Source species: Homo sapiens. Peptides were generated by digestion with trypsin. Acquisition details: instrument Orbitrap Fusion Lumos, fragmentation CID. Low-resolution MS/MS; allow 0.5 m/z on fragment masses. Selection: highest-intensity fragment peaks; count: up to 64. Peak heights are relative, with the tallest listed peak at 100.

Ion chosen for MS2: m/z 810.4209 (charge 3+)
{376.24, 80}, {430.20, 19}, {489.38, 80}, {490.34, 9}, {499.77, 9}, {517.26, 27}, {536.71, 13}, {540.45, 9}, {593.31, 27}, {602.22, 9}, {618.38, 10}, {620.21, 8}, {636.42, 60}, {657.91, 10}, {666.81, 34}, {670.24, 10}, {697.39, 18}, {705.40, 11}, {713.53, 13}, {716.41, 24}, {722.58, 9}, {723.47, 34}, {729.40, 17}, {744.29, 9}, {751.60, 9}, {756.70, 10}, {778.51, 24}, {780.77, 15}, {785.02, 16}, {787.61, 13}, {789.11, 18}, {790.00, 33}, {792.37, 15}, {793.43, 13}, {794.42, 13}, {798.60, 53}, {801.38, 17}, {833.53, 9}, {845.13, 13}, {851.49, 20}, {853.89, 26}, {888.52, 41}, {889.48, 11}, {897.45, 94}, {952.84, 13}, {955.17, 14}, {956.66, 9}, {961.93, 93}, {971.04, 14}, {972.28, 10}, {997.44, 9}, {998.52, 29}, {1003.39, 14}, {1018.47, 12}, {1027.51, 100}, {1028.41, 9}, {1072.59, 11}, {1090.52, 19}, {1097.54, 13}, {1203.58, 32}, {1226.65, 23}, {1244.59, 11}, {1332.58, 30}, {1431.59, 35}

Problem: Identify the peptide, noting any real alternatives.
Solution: (+229.16)-SLSPDC(+57.02)GGSIEVM(+15.99)QSFLK(+229.16)
Confidence: very strong
Not ruled out: none found

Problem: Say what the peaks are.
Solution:
376.24: y1
430.20: b2
489.38: y2
490.34: y2 isotope
499.77: y6++
517.26: b3
536.71: b9-H2O++
593.31: b10-H2O++
602.22: b10++
618.38: y3-H2O
636.42: y3
657.91: b11-H2O++
666.81: b11++
670.24: y9++
716.41: b12++
723.47: y4
729.40: b5
790.00: b13++
833.53: y5-H2O
851.49: y5
853.89: b14++
888.52: b15-H2O++
897.45: b15++
961.93: b16-H2O++
971.04: b16++
998.52: y6
1003.39: b8
1018.47: b17-H2O++
1027.51: b17++
1090.52: b9
1097.54: y7
1203.58: b10
1226.65: y8
1332.58: b11
1431.59: b12